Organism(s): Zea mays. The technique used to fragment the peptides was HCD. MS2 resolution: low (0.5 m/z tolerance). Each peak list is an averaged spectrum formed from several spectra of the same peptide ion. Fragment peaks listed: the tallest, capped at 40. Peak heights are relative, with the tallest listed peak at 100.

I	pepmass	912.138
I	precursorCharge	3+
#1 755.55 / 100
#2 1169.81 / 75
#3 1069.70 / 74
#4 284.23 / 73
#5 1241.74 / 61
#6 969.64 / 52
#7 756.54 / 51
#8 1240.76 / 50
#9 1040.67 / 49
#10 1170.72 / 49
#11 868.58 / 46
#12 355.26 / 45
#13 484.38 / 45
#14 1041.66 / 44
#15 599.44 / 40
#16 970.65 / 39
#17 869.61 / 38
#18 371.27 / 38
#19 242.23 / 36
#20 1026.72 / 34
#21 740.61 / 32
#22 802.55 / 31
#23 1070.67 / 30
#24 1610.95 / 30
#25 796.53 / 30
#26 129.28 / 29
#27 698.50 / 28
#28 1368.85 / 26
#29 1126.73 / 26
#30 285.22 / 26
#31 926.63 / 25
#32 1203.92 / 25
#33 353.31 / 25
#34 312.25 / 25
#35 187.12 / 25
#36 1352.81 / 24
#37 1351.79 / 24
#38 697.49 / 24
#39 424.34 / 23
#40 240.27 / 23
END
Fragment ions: y2 +HK 284.23; y3 +S 371.27; y4 +L 484.38; y5 +D 599.44; y6 +V 698.50; y7 +G 755.55; y8 +L 868.58; y9 +T 969.64; y10 +A 1040.67; y11 +E 1169.81; y12 +A 1240.76; y13 +Q 1368.85; y24³⁺ 802.55; y1-H2O 129.28; y3-H2O 353.31; y13-NH3 1351.79; b5-H2O 312.25; y15-H2O²⁺ or y24-H2O³⁺ 796.53; y7 isotope 756.54; y9 isotope 970.65; y11 isotope 1170.72; y13-NH3 isotope 1352.81
Putative peptide: GSAGGPGEASLAAVLQQAEATLGVDLSHK, very high, 99%
Mods: none | Molecular formula: C116H192N34O42 | Stretches of unproven order: G1-G5, P6-Q16, H28-K29